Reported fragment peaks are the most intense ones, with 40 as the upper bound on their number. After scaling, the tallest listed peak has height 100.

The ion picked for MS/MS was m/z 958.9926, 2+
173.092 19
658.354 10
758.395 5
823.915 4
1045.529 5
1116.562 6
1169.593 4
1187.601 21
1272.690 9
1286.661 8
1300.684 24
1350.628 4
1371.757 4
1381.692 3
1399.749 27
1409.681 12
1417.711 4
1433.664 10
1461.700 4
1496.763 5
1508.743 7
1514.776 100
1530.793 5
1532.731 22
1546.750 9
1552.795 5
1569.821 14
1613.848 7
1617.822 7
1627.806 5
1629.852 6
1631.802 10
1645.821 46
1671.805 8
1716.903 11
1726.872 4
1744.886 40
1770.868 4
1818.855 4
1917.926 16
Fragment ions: y2 +PG (173.092), b6 (658.354), b10 (1045.529), b11 +A (1116.562), b12 +A (1187.601), b13 +I (1300.684), b14 +V (1399.749), b15 +D (1514.776), b16 +M (1645.821), b17 +V (1744.886), y16-H2O (1629.852), b12-H2O (1169.593), b15-H2O (1496.763), b16-H2O (1627.806), b17-H2O (1726.872), a13 (1272.690), a14 (1371.757), a16 (1617.822), a17 (1716.903)
Suggested sequence: DGPKFLKSGDAAIVDMVPG (99%)
Formula: C85H137N21O27S; Monoisotopic mass: 1915.9713 Da; Residues whose order the peaks leave open: D1-L6, K7-D10, P18-G19
Likely interfering peptide: VPSQGVFSVAENGHVYVE, 2+, precursor 959.47. Ions: y12 (1350.628), b14 (1409.681), b15 (1508.743), b16 (1671.805), b17 (1770.868), y17 (1818.855)

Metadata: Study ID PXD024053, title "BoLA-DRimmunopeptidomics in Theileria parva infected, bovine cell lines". Taxonomy: Bos taurus. Take into account that no protease digestion was applied to these peptides.